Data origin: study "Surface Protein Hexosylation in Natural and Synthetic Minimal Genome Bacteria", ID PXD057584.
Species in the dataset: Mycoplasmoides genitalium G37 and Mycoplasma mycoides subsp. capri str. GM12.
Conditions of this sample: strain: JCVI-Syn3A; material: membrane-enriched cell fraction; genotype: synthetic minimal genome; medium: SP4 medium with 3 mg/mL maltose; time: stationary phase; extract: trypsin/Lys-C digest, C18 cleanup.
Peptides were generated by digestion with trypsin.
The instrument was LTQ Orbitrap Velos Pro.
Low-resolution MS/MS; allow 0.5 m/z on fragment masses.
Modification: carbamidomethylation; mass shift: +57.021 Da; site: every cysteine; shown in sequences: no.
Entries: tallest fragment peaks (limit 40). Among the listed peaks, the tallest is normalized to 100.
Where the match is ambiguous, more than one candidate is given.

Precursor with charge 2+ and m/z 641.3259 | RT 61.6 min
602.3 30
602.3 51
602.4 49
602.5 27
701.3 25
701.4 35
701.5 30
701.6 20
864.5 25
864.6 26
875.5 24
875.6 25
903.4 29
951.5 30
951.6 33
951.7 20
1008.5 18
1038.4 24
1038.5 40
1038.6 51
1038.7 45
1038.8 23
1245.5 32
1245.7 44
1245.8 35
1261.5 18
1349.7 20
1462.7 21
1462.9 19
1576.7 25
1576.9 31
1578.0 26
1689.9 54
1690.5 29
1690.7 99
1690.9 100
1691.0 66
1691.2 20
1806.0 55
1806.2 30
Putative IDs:
1. NESSYVSQLVR (probable, 90%)
Mods: none; Formula: C54H88N16O20; Theoretical neutral mass: 1280.6361 Da; Intensity explained: 15%; Peptide ends: one end was not made by the enzyme
Peak annotations: {"y5": 602.3, "y6": 701.4, "y7": 864.6, "y8": 951.6, "b9": 1008.5, "y9": 1038.6}